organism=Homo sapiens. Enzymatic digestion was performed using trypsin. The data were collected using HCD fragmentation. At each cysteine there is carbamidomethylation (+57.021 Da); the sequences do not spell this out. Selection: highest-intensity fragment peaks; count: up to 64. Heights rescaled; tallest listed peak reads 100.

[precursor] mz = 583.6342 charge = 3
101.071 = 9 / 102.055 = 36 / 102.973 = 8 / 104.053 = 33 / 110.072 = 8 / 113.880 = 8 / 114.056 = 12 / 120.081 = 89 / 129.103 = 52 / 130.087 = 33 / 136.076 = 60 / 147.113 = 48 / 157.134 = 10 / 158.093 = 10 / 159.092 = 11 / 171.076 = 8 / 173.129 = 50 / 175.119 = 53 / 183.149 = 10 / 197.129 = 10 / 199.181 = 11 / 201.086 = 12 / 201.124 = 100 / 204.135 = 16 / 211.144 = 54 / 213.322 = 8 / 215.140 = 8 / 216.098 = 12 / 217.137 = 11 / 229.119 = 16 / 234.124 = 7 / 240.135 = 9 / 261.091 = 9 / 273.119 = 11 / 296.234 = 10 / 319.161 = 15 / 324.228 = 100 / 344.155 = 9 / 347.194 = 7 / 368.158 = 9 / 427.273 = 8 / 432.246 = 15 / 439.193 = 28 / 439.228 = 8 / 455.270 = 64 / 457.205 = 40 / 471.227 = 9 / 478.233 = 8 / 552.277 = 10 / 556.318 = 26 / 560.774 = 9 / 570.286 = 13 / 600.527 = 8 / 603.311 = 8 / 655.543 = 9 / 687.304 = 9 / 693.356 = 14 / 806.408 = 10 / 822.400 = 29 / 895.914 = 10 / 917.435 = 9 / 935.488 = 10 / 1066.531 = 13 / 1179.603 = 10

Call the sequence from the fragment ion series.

Converting the precursor at m/z 583.6342 (3+) to neutral mass gives 1747.881 Da.

y ladder from the C-terminus, baseline water + proton = 19.018:
y1 147.113: +128.095 = K
y2 204.135: +57.022 = G
y3 319.161: +115.026 = D
y4 432.246: +113.085 = L/I
y6 693.356: +261.110 = a gap, perhaps F + N
y7 822.400: +129.044 = E
y8 935.488: +113.088 = L/I
y9 1066.531: +131.043 = M
y10 1179.603: +113.072 = L/I
Final y -> MH+: 569.29 = an open gap

From the N-terminus, the b series, with one proton (1.007) as its origin:
b1 114.056: +113.049 = A with the terminal +42.01
b2 171.076: +57.020 = G
b? 457.205: +286.129 = an open gap
b? 570.286: +113.081 = L/I

Putting the steps together: (ac)-AG[286.129]LLMLE[261.110]LDGK. This is not a full sequence. Leu and Ile weigh the same, so both are written L.

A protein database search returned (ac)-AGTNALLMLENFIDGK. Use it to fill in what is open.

TNA accounts for the 286.129 gap (calc. 286.128).
NF accounts for the 261.110 gap (calc. 261.111).
Whole peptide: calculated 1747.881 Da, measured 1747.881.

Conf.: very strong
Assignments: 102.055 [immonium E] | 104.053 [immonium M] | 114.056 [b1] | 120.081 [immonium F] | 129.103 [y1-H2O] | 130.087 [y1-NH3] | 147.113 [y1] | 171.076 [b2] | 204.135 [y2] | 273.119 [int(GTN)] | 319.161 [y3] | 344.155 [int(GTNA)] | 368.158 [b4-H2O] | 432.246 [y4] | 439.193 [b5-H2O] | 457.205 [b5] | 552.277 [b6-H2O] | 570.286 [b6] | 693.356 [y6] | 822.400 [y7] | 935.488 [y8] | 1066.531 [y9] | 1179.603 [y10]